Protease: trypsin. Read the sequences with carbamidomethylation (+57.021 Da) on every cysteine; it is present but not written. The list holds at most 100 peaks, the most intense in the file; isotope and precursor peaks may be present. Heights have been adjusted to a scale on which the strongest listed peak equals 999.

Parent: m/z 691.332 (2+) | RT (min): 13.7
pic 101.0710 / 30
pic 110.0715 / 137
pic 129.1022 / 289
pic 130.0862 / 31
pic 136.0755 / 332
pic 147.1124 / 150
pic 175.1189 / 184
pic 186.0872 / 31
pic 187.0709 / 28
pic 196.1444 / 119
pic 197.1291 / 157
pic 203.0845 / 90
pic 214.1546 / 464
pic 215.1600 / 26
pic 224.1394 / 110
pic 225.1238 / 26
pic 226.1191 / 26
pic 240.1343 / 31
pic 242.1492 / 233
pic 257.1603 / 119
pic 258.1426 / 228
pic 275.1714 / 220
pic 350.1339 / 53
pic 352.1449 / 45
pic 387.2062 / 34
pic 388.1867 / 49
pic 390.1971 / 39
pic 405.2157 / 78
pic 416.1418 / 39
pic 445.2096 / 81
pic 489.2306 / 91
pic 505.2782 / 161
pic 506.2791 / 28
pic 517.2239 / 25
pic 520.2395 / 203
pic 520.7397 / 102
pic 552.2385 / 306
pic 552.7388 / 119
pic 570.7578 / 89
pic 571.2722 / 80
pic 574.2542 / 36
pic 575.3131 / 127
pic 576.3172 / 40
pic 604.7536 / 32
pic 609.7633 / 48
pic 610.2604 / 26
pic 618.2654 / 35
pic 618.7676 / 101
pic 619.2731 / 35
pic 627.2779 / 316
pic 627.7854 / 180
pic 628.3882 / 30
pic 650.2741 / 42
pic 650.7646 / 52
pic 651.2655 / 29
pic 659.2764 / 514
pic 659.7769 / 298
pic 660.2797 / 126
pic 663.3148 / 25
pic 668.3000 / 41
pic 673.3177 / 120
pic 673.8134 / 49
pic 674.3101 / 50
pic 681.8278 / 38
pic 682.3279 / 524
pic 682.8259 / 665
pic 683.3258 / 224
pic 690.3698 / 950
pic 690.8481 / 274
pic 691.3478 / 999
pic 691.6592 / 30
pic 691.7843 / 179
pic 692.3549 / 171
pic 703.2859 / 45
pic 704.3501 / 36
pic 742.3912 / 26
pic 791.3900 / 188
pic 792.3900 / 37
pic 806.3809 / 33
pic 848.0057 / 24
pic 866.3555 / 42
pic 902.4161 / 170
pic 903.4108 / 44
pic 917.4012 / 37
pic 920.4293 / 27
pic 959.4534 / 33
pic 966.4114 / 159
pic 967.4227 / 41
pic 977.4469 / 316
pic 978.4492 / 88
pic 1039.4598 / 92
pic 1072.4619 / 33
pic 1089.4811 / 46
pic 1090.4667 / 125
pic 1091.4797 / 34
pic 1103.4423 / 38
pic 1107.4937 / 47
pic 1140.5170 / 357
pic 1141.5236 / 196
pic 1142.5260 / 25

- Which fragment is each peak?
  101.0710 -> a1, 129.1022 -> y1-18, 130.0862 -> y1-17, 136.0755 -> Y immonium, 147.1124 -> y1, 187.0709 -> int. GE, 214.1546 -> a2, 215.1600 -> a2 M+1, 224.1394 -> b2-18, 225.1238 -> b2-17, 240.1343 -> int. KE-18, 242.1492 -> b2, 258.1426 -> int. KE, 350.1339 -> int. YGE, 387.2062 -> b3-18, 388.1867 -> b3-17, 390.1971 -> y3, 405.2157 -> b3, 445.2096 -> b4-17, 489.2306 -> y9(2+), 570.7578 -> y10(2+), 574.2542 -> b5-17, 575.3131 -> y5, 576.3172 -> y5 M+1, 609.7633 -> b11-17(2+), 610.2604 -> b11-17(2+) M+1, 682.3279 -> prec-18(2+), 682.8259 -> prec-17(2+), 683.3258 -> prec-17(2+) M+1, 704.3501 -> y6, 791.3900 -> y7, 792.3900 -> y7 M+1, 902.4161 -> y8-18, 920.4293 -> y8, 959.4534 -> y9-18, 977.4469 -> y9, 978.4492 -> y9 M+1, 1140.5170 -> y10, 1141.5236 -> y10 M+1, 1142.5260 -> y10 M+2

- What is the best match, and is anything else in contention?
  QLYGESEGKENK
Conf.: 95%

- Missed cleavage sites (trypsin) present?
  Missed cleavage count: 1; located after K9.

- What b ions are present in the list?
  b2 and b3.

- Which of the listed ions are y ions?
  y1, y3, y5, y6, y7, y8, y9 and y10.

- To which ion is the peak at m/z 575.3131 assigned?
  What appears at m/z 575.3131 is y5, namely the last 5 residues (GKENK), charge 1+.